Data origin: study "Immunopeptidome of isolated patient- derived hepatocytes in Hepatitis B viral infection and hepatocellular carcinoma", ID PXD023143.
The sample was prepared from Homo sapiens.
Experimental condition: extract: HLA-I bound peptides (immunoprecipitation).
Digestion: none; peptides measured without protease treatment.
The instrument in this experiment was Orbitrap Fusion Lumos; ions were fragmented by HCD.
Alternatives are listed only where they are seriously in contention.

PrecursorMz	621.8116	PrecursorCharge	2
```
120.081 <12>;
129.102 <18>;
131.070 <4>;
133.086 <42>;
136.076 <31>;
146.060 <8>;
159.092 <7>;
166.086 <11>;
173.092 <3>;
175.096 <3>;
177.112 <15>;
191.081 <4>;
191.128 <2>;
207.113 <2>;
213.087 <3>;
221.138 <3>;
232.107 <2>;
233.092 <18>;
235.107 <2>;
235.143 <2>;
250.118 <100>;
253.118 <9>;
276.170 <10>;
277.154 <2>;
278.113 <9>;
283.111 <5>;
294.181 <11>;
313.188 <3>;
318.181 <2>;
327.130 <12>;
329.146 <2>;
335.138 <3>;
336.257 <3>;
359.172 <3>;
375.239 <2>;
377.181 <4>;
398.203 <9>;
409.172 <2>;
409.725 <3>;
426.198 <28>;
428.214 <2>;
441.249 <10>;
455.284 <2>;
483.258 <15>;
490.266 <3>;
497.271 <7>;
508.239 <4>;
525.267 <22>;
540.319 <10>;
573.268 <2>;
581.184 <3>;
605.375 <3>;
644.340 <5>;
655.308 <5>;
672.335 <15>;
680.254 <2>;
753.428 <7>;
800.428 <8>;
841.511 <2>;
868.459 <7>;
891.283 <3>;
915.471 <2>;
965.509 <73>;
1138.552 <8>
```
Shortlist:
  NYPDNVVFKF (0.99)
PTMs: none | Monoisotopic mass: 1241.6081 Da | Error: +0.5 ppm | Intensity explained: 62% | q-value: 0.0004 | Source protein: Pyruvate carboxylase, mitochondrial (PC, P11498) | Location: 653-662 | Measured neutral mass: 1241.609 Da | Residues whose order the peaks leave open: N1-Y2, N5-V6
Peak identities: 120.081 (imm(F)); 136.076 (imm(Y)); 166.086 (y1); 213.087 (internal-PD); 250.118 (a2); 276.170 (y2-H2O); 277.154 (y2-NH3); 278.113 (b2); 294.181 (y2); 313.188 (internal-NVV); 327.130 (internal-PDN); 329.146 (internal-DNV); 375.239 (internal-VFK); 426.198 (internal-PDNV); 428.214 (internal-DNVV); 441.249 (y3); 483.258 (y8(2+)); 525.267 (internal-PDNVV); 540.319 (y4); 672.335 (internal-PDNVVF); 753.428 (y6); 868.459 (y7); 965.509 (y8)